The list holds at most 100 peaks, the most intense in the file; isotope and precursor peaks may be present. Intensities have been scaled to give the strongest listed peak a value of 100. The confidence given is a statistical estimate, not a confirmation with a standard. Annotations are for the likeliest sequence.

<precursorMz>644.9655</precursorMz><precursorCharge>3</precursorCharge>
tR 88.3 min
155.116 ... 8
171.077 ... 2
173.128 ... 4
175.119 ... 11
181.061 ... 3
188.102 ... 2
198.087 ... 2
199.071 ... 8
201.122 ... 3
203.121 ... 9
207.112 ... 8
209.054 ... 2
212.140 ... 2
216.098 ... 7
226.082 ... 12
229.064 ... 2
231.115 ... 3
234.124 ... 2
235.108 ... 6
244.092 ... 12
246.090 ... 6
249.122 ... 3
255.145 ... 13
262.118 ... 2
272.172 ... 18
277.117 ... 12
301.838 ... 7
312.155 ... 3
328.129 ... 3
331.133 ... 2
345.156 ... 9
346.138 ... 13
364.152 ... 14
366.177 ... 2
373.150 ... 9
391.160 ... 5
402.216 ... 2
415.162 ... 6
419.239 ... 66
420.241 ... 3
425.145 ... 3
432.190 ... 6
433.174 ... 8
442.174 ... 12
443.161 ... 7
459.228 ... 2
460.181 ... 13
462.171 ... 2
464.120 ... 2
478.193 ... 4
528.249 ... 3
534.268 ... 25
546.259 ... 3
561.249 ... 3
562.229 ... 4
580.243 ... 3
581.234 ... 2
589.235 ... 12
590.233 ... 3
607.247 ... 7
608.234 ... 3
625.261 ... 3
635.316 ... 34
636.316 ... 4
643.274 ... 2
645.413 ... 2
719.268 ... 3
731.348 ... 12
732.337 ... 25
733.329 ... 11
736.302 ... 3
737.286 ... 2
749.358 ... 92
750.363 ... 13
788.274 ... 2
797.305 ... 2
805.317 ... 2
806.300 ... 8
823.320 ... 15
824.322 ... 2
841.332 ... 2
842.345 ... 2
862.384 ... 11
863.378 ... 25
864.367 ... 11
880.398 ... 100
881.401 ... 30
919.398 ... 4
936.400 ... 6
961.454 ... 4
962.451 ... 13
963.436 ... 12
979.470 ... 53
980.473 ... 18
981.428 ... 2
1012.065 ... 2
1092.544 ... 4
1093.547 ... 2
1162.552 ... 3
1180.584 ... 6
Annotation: SI-CO internal = 173.128, y1+ = 175.119, SI internal = 201.122, VM-CO internal = 203.121, FS-CO internal = 207.112, a2+ = 216.098, b2-H2O+ = 226.082, VM internal = 231.115, NF-CO internal = 234.124, FS internal = 235.108, b2+ = 244.092, MN internal = 246.090, FE-CO internal = 249.122, y2-NH3+ = 255.145, NF internal = 262.118, y2+ = 272.172, FE internal = 277.117, SFE-H2O internal = 346.138, SFE internal = 364.152, y6-H2O++ = 366.177, b3-H2O+ = 373.150, b3+ = 391.160, y3-NH3+ = 402.216, y3+ = 419.239, y3+ M+1 = 420.241, y7-NH3++ = 432.190, b4-H2O+ = 460.181, b4+ = 478.193, y4+ = 534.268, b5-H2O+ = 607.247, b5-NH3+ = 608.234, b5+ = 625.261, y5+ = 635.316, y5+ M+1 = 636.316, y6-H2O+ = 731.348, y6-NH3+ = 732.337, b6-H2O+ = 736.302, b6-NH3+ = 737.286, y6+ = 749.358, y6+ M+1 = 750.363, b7-H2O+ = 823.320, b7-H2O+ M+1 = 824.322, b7+ = 841.332, y7-H2O+ = 862.384, y7-NH3+ = 863.378, y7+ = 880.398, y7+ M+1 = 881.401, b8-H2O+ = 936.400, y8-H2O+ = 961.454, y8-NH3+ = 962.451, y8+ = 979.470, y8+ M+1 = 980.473, y9+ = 1092.544, y9+ M+1 = 1093.547, y10-NH3+ = 1162.552
Sequences that fit:
* ENFSFESIVMNTDFPR - confident
PTMs: none
Elemental formula: C86H125N21O28S
Monoisotopic mass: 1931.8724 Da
Explained intensity: 80%
Bonds covered: 13 of 15

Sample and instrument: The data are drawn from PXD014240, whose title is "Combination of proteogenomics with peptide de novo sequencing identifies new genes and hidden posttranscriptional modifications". Organism of origin: Sordaria macrospora. The enzyme used for digestion was trypsin.